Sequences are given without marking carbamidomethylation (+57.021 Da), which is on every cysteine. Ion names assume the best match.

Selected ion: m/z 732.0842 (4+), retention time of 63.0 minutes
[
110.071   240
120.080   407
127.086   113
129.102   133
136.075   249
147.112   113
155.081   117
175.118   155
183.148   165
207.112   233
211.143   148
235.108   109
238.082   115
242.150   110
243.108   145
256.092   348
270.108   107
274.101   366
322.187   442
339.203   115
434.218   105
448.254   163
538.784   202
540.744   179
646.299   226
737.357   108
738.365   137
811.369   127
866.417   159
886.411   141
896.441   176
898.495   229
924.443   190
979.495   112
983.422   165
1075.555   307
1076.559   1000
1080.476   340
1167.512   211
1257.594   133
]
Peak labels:
m/z 175.118: y(1) +R
m/z 322.187: y(2) +F
m/z 983.422: y(8)
m/z 1080.476: y(9) +P
m/z 540.744: y(9)²⁺
m/z 1167.512: y(10) +S
m/z 235.108: b(2) +SF
m/z 207.112: a(2)
m/z 243.108: GGQ internal
m/z 110.071: immonium H
m/z 120.080: immonium F
Peptide candidates:
1. SFLMHTAAGDEGGGQSLVSPGSCLEDFR: 60%

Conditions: Species of origin: Mus musculus. Sample details: material: liver extracellular matrix scaffold; genotype: wild type (Mfap2+/+ littermate); treatment: carbon tetrachloride (CCl4) injection; time: 8 weeks of CCl4; extract: decellularized insoluble matrix, in-solution digest. Proteolysis: trypsin. For these measurements the instrument was LTQ Orbitrap Elite and fragmentation was done by HCD.